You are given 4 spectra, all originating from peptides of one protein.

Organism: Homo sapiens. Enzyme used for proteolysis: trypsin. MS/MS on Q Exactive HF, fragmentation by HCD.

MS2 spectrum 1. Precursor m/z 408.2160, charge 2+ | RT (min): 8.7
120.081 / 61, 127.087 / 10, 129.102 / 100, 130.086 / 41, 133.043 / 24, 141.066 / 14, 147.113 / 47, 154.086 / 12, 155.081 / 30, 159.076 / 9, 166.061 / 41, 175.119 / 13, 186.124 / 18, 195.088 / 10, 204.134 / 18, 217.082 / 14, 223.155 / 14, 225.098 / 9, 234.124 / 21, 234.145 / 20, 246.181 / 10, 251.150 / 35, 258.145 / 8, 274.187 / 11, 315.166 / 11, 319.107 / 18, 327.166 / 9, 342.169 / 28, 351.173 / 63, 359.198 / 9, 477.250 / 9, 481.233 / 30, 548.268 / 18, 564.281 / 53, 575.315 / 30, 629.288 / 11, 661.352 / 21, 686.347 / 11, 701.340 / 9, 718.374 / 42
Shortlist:
- PGLGQESK (secure, 99%)
Peaks accounted for:
120.081 / 61 ?, 127.087 / 10 a2, 129.102 / 100 y1-H2O, 130.086 / 41 y1-NH3, 133.043 / 24 ?, 141.066 / 14 ?, 147.113 / 47 y1, 154.086 / 12 ?, 155.081 / 30 b2, 159.076 / 9 ?, 166.061 / 41 ?, 175.119 / 13 ?, 186.124 / 18 ?, 195.088 / 10 ?, 204.134 / 18 ?, 217.082 / 14 ?, 223.155 / 14 ?, 225.098 / 9 ?, 234.124 / 21 ?, 234.145 / 20 y2, 246.181 / 10 ?, 251.150 / 35 ?, 258.145 / 8 ?, 274.187 / 11 ?, 315.166 / 11 ?, 319.107 / 18 ?, 327.166 / 9 ?, 342.169 / 28 ?, 351.173 / 63 y7-NH3 2+, 359.198 / 9 ?, 477.250 / 9 ?, 481.233 / 30 ?, 548.268 / 18 y5, 564.281 / 53 b6-H2O, 575.315 / 30 ?, 629.288 / 11 ?, 661.352 / 21 y6, 686.347 / 11 ?, 701.340 / 9 y7-NH3, 718.374 / 42 y7

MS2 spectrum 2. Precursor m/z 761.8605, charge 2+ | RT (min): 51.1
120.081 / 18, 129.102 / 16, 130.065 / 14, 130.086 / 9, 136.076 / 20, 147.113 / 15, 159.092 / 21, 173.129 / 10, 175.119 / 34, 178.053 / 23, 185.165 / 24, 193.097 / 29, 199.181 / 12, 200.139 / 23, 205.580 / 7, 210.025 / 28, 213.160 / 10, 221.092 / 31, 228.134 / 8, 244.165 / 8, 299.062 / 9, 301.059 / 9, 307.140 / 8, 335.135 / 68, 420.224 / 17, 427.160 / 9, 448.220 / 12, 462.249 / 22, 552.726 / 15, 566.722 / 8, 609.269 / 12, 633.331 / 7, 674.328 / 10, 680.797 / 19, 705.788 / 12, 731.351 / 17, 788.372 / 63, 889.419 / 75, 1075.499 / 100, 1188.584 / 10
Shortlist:
- GYNIWTGGPDACLR (secure, 99%)
Peaks accounted for:
120.081 / 18 ?, 129.102 / 16 ?, 130.065 / 14 ?, 130.086 / 9 ?, 136.076 / 20 immonium Y, 147.113 / 15 ?, 159.092 / 21 immonium W, 173.129 / 10 ?, 175.119 / 34 y1, 178.053 / 23 ?, 185.165 / 24 ?, 193.097 / 29 a2, 199.181 / 12 ?, 200.139 / 23 NI-CO internal, 205.580 / 7 ?, 210.025 / 28 ?, 213.160 / 10 ?, 221.092 / 31 b2, 228.134 / 8 NI internal, 244.165 / 8 ?, 299.062 / 9 ?, 301.059 / 9 ?, 307.140 / 8 a3, 335.135 / 68 b3, 420.224 / 17 a4, 427.160 / 9 ?, 448.220 / 12 b4, 462.249 / 22 y4, 552.726 / 15 ?, 566.722 / 8 ?, 609.269 / 12 ?, 633.331 / 7 ?, 674.328 / 10 y6, 680.797 / 19 ?, 705.788 / 12 ?, 731.351 / 17 y7, 788.372 / 63 y8, 889.419 / 75 y9, 1075.499 / 100 y10, 1188.584 / 10 y11

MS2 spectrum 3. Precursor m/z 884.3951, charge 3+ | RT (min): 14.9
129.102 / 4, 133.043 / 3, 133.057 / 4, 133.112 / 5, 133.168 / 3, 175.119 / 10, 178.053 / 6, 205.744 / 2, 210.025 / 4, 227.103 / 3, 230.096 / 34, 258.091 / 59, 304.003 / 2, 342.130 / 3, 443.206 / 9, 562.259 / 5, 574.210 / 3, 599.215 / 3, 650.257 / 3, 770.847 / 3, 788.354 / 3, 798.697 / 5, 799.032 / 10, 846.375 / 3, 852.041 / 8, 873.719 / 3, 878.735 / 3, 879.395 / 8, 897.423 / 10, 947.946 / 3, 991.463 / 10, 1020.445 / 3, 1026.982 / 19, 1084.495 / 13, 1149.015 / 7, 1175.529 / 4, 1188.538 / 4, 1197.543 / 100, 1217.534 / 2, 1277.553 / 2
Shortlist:
- PC[Carbamidomethyl]PEDASTPRPPEASSSPPEGSQDR (secure, 99%)
Peaks accounted for:
129.102 / 4 ?, 133.043 / 3 immonium C(cam), 133.057 / 4 ?, 133.112 / 5 ?, 133.168 / 3 ?, 175.119 / 10 y1, 178.053 / 6 ?, 205.744 / 2 ?, 210.025 / 4 ?, 227.103 / 3 PE internal, 230.096 / 34 a2, 258.091 / 59 b2, 304.003 / 2 ?, 342.130 / 3 PED internal, 443.206 / 9 y8 2+, 562.259 / 5 y5, 574.210 / 3 ?, 599.215 / 3 b5, 650.257 / 3 ?, 770.847 / 3 y15 2+, 788.354 / 3 y7, 798.697 / 5 y23 3+, 799.032 / 10 y23 3+ M+1, 846.375 / 3 ?, 852.041 / 8 y24 3+, 873.719 / 3 ?, 878.735 / 3 ?, 879.395 / 8 ?, 897.423 / 10 y17 2+, 947.946 / 3 y18 2+, 991.463 / 10 y19 2+, 1020.445 / 3 ?, 1026.982 / 19 y20 2+, 1084.495 / 13 y21 2+, 1149.015 / 7 y22 2+, 1175.529 / 4 ?, 1188.538 / 4 y23-H2O 2+, 1197.543 / 100 y23 2+, 1217.534 / 2 y12, 1277.553 / 2 y24 2+

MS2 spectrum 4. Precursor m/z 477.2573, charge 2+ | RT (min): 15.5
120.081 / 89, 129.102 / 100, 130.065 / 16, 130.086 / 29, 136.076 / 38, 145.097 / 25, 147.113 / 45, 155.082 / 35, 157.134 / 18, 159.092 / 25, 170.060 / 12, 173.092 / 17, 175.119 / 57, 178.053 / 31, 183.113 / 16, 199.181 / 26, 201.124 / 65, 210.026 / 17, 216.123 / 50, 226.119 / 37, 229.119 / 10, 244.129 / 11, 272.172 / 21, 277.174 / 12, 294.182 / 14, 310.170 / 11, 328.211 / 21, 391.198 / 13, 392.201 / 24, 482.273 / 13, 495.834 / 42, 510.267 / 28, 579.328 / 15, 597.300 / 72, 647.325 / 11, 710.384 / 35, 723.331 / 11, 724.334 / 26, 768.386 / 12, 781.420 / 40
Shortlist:
- ATAISSFTR (secure, 99%)
Peaks accounted for:
120.081 / 89 immonium F, 129.102 / 100 ?, 130.065 / 16 ?, 130.086 / 29 ?, 136.076 / 38 ?, 145.097 / 25 a2, 147.113 / 45 ?, 155.082 / 35 b2-H2O, 157.134 / 18 ?, 159.092 / 25 ?, 170.060 / 12 ?, 173.092 / 17 b2, 175.119 / 57 y1, 178.053 / 31 ?, 183.113 / 16 ?, 199.181 / 26 ?, 201.124 / 65 ?, 210.026 / 17 ?, 216.123 / 50 ?, 226.119 / 37 b3-H2O, 229.119 / 10 ?, 244.129 / 11 b3, 272.172 / 21 ?, 277.174 / 12 ?, 294.182 / 14 ?, 310.170 / 11 ?, 328.211 / 21 ?, 391.198 / 13 ?, 392.201 / 24 ?, 482.273 / 13 ?, 495.834 / 42 ?, 510.267 / 28 y4, 579.328 / 15 ?, 597.300 / 72 y5, 647.325 / 11 ?, 710.384 / 35 y6, 723.331 / 11 ?, 724.334 / 26 ?, 768.386 / 12 ?, 781.420 / 40 y7

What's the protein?
Transducin-like enhancer protein 6 (TLE6, Q9H808).

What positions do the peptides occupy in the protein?
PGLGQESK (184-191), PCPEDASTPRPPEASSSPPEGSQDR (202-226), ATAISSFTR (291-299), GYNIWTGGPDACLR (431-444).

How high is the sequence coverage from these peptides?
56 out of 572 residues (10%).